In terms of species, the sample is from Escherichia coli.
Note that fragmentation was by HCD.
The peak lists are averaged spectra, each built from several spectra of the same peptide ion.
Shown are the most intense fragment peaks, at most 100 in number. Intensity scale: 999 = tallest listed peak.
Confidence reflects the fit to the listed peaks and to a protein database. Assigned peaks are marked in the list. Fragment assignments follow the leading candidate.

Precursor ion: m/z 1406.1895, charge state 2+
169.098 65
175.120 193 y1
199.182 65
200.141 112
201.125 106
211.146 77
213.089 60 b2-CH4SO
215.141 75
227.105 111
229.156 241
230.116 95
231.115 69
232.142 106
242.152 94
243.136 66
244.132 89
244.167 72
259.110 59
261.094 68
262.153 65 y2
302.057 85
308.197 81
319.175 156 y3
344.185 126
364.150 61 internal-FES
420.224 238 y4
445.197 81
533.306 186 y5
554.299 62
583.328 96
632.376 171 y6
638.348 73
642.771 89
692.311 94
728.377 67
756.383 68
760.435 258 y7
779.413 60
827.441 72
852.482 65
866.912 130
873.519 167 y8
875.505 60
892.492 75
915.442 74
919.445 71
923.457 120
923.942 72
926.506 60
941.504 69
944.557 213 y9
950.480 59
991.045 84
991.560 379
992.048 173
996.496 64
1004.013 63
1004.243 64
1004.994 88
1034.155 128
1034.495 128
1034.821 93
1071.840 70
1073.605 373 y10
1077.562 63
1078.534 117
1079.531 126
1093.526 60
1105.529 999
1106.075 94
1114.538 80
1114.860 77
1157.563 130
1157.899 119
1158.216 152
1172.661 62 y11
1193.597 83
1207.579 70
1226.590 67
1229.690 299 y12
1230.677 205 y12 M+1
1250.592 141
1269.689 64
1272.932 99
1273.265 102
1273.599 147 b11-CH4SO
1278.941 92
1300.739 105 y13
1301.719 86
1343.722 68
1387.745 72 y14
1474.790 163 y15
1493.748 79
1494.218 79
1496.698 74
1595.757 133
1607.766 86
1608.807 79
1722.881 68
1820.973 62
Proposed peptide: M(ox)EDLQEFESLVSSAGVEALQVITGSR (0.99)
PTMs: oxidation on M1 | Elemental formula: C119H195N31O45S | Share of listed intensity explained: 28% | Bonds covered: 15 of 25 | Species: Escherichia coli | Residues whose order the peaks leave open: M1-V11